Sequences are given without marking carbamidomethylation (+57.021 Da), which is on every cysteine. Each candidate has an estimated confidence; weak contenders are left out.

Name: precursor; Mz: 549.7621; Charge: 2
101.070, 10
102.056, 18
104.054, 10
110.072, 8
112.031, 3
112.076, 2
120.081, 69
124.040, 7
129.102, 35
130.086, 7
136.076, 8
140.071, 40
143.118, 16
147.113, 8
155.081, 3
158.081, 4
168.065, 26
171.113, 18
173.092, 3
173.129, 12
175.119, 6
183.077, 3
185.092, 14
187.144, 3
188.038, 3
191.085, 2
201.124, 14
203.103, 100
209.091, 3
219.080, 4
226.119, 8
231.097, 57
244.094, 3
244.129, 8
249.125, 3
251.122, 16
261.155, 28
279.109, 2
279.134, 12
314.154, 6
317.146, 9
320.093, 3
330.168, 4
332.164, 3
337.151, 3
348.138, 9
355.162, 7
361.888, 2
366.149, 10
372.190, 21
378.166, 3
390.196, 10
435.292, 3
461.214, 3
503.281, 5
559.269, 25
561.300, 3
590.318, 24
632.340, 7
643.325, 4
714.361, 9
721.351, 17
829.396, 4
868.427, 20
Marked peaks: 147.113 is y1 +K, 261.155 is y2 +N, 390.196 is y3 +E, 503.281 is y4 +L, 590.318 is y5 +S, 721.351 is y6 +M, 868.427 is y7 +F, 231.097 is b2 +TE, 378.166 is b3 +F, 129.102 is y1-H2O, 130.086 is y1-NH3, 244.129 is y2-NH3, 372.190 is y3-H2O, 203.103 is a2, 173.129 is int SL-CO, 191.085 is int MS-CO, 201.124 is int SL, 219.080 is int MS, 244.094 is int EN, 314.154 is int MSL-H2O, 330.168 is int SLE, 332.164 is int MSL, 348.138 is int FMS-H2O, 366.149 is int FMS, 102.056 is immonium E, 104.054 is immonium M, 120.081 is immonium F
Ranked matches:
- TEFMSLENK, 99%
Molecular formula: C47H75N11O17S; Precursor error: +3.0 ppm; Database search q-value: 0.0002; Protein match: DUF4198 domain-containing protein (TPE_0382, S5ZY15); Residues: 88-96; Order not fixed by the main ion series: T1-E2

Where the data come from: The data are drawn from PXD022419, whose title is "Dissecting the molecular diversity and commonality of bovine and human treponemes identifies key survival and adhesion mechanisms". Sample details: organism: Treponema pedis; material: cell pellet. Proteins were digested with trypsin. These spectra were measured on Q Exactive.